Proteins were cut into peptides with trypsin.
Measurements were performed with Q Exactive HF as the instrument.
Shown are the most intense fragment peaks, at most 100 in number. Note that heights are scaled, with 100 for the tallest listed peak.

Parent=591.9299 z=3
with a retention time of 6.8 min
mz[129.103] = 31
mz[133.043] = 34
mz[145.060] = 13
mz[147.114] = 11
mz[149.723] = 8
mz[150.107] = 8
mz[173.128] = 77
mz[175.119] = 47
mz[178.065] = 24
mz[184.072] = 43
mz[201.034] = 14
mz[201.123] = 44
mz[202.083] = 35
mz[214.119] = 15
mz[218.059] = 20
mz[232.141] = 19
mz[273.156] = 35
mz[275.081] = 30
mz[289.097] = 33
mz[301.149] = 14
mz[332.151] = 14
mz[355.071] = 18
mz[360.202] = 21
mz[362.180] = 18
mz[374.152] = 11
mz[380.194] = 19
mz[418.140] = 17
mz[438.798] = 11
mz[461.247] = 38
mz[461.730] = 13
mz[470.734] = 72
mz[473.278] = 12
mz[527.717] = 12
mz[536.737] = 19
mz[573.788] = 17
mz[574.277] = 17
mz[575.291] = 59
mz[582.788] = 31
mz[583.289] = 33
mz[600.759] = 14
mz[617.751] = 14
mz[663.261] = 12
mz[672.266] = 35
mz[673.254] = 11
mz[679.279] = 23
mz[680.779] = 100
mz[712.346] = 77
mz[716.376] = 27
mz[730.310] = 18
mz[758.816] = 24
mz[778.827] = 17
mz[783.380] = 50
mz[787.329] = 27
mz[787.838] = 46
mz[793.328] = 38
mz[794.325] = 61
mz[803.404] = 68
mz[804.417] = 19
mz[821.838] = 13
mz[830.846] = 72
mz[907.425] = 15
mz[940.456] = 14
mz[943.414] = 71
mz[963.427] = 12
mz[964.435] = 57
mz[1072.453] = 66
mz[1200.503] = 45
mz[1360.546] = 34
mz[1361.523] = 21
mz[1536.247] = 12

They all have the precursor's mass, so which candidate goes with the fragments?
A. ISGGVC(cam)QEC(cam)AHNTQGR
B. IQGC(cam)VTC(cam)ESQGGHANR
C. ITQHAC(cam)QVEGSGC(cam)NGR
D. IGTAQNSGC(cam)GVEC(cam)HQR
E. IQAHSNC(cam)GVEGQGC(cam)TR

A, sequence ISGGVC(cam)QEC(cam)AHNTQGR. The b and y ions that match come to 19 for A, 3 for B, 3 for C, 2 for D and 3 for E.

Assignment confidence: secure
Fragment ions: imm. C(cam) at 133.04, internal-SG at 145.06, a(2) at 173.13, y(1) at 175.12, internal-SGG-18 at 184.07, b(2) at 201.12, internal-SGG at 202.08, internal-GGV at 214.12, y(2) at 232.14, internal-C(cam)Q at 289.10, internal-SGGV at 301.15, y(3) at 360.20, internal-C(cam)QE at 418.14, y(4) at 461.25, y(9)(2+) at 536.74, y(5) at 575.29, y(10)(2+) at 600.76, y(11)-17(2+) at 672.27, y(11)(2+) at 680.78, y(6) at 712.35, y(12)(2+) at 730.31, y(13)(2+) at 758.82, y(14)-17(2+) at 778.83, y(7) at 783.38, y(14)(2+) at 787.33, y(14)(2+) M+1 at 787.84, y(15)-18(2+) at 821.84, y(15)(2+) at 830.85, y(8) at 943.41, y(9) at 1072.45, y(10) at 1200.50, y(11) at 1360.55